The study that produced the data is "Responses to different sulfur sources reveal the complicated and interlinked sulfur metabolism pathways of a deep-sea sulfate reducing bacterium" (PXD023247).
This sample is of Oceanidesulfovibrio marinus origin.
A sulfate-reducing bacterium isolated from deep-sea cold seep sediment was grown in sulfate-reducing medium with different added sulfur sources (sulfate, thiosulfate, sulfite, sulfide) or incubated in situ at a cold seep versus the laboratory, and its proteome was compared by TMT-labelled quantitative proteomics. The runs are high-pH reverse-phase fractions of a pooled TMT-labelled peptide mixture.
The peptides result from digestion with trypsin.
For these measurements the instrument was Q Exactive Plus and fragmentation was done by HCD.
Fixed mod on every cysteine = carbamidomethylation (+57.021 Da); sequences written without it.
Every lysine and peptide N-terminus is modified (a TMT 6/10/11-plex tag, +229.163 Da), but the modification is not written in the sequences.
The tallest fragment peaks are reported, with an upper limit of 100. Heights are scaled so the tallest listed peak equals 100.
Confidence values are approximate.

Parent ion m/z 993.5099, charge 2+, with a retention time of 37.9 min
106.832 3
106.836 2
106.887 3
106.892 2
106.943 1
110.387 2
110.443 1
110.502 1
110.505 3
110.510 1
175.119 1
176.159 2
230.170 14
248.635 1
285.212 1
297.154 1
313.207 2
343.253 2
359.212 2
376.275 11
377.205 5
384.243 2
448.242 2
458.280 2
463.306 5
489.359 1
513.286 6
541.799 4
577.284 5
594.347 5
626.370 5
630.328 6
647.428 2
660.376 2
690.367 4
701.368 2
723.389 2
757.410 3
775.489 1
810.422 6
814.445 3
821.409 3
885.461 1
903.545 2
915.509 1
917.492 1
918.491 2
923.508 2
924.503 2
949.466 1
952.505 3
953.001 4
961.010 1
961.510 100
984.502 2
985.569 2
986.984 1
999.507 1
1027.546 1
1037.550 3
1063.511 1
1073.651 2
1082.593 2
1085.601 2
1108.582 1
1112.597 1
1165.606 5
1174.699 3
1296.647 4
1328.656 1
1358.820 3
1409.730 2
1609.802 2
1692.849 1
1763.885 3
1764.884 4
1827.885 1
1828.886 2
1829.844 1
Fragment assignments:
  230.170 whole tag
  376.275 y1
  377.205 b1
  384.243 b2-CH4SO
  448.242 b2
  463.306 y2
  513.286 b3-CH4SO
  577.284 b3
  594.347 y3
  626.370 b4-CH4SO
  690.367 b4
  723.389 y4
  757.410 b5-CH4SO
  810.422 y5
  821.409 b5
  923.508 y6
  949.466 b7
  961.510 parent-CH4SO++
  984.502 parent-H2O++
  999.507 b8-CH4SO
  1037.550 y7
  1063.511 b8
  1108.582 y8
  1112.597 b9-CH4SO
  1165.606 y9
  1296.647 y10
  1409.730 y11
  1609.802 y13
Best hit: M(+15.99)AEIMGANISEMSK (high)
Molecular formula: C77[13C]8H146N18[15N]2O27S3 | Precursor error: +0.8 ppm | Backbone bonds with an ion: 13 of 13 | Protein match: Iron-containing alcohol dehydrogenase (DQK91_21595, A0A6P1Z9T4) | Residues: 307-320 | Protein's organism: Oceanidesulfovibrio marinus | Observed mass: 1985.005 Da | Order not fixed by the main ion series: none